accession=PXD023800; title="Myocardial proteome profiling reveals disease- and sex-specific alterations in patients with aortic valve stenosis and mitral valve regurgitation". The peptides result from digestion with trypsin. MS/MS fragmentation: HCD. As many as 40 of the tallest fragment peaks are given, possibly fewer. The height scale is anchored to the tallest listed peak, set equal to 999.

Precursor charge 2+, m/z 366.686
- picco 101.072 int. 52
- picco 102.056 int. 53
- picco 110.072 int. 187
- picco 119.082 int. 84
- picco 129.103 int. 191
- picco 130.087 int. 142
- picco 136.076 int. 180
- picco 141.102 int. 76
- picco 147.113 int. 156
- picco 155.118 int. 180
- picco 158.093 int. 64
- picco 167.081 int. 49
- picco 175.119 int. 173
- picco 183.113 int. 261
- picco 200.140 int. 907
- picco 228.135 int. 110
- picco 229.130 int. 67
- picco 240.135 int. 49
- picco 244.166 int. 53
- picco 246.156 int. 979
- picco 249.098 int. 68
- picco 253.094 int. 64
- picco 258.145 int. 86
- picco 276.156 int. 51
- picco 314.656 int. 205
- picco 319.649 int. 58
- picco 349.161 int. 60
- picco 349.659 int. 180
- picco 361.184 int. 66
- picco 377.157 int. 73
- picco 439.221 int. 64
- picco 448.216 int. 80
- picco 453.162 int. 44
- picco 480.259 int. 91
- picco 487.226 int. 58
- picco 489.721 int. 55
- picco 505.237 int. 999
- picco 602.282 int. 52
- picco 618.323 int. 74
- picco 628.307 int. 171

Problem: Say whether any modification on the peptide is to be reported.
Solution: No, there is none to report.

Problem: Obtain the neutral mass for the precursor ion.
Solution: Neutral mass: 731.357 Da; formula: (m/z − 1.00728) × 2.

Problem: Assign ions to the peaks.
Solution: 175.12 = y1 +R, 246.16 = y2 +A, 361.18 = y3 +D, 448.22 = y4 +S, 505.24 = y5 +G, 618.32 = y6 +L, 228.14 = b2 +NL, 158.09 = y1-NH3, 229.13 = y2-NH3, 487.23 = y5-H2O, 200.14 = a2, 240.14 = internal-LGS-H2O, 258.15 = internal-LGS

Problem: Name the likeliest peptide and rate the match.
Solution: NLGSDAR
Match confidence: secure
Competing matches: n/a

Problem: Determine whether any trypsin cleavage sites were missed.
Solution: Count: 0.

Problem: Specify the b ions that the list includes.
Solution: b2.